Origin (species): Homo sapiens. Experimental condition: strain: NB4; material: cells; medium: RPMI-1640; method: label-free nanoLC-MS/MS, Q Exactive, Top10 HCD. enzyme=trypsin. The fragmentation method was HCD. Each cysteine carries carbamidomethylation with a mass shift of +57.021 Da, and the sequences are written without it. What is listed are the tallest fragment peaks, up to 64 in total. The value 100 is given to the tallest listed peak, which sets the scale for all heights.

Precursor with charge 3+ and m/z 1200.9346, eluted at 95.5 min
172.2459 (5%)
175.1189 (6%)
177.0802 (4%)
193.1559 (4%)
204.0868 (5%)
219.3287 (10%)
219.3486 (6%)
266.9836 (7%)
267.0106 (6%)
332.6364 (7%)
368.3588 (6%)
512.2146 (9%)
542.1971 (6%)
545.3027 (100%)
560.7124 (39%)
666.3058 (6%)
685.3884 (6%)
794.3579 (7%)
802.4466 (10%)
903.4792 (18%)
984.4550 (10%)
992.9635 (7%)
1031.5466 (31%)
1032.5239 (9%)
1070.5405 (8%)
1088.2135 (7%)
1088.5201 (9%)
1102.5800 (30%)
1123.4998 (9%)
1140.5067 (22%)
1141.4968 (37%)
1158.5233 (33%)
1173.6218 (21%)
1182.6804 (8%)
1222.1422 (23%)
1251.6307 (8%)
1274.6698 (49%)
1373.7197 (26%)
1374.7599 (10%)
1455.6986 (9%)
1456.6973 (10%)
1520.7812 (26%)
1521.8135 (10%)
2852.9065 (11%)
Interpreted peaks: y1 (175.1189), y5 (545.3027), y8 (802.4466), y9 (903.4792), y10 (1031.5466), y11 (1102.5800), y12 (1173.6218), y13 (1274.6698), y14 (1373.7197), y15 (1520.7812), b12 (1158.5233), b15 (1455.6986), b12-H2O (1140.5067), b12-NH3 (1141.4968), b15 M+1 (1456.6973)
Possible identities:
1) LGCSPANGNSTVPSLPDNNALFVTAAQTSGLPSSVR isolated at M+1	65%
2) LGCSPANGNSTVPSLPDN[+0.9840]NALFVTAAQTSGLPSSVR	15%
3) LGCSPANGNSTVPSLPDNN[+0.9840]ALFVTAAQTSGLPSSVR	15%